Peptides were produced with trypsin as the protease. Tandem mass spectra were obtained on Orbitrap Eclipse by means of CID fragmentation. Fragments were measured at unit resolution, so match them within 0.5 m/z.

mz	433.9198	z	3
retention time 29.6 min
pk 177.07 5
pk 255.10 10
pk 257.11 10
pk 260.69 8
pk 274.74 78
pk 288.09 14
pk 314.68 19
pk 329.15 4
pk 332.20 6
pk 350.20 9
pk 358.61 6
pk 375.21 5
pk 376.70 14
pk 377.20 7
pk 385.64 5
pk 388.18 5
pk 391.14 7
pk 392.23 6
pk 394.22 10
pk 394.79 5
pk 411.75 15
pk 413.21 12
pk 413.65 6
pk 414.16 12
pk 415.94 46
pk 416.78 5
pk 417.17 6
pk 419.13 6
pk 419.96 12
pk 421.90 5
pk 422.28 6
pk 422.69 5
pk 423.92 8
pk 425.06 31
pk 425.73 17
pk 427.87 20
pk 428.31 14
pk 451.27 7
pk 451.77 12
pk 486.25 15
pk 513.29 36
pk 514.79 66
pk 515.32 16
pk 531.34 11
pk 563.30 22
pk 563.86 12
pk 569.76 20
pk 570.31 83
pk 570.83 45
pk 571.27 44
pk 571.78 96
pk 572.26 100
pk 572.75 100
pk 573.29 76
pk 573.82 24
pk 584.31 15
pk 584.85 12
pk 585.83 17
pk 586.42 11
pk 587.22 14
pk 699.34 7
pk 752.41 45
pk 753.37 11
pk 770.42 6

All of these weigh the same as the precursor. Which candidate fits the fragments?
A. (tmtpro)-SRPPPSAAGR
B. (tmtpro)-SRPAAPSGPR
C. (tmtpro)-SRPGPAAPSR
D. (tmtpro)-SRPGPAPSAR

B fits best. Number of matched b and y ions: 6 for A, 14 for B, 5 for C and 5 for D.

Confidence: 0.99
Assignments: 255.10 y2-NH3, 257.11 y5++, 274.74 b2++, 329.15 y3, 376.70 y8++, 394.22 b5++, 415.94 y4, 416.78 y4 isotope, 428.31 parent-H2O+++, 486.25 b7++, 513.29 y5, 514.79 b8++, 531.34 b2-NH3, 563.30 b9++, 584.31 y6, 699.34 b4-NH3, 752.41 y8, 753.37 y8 isotope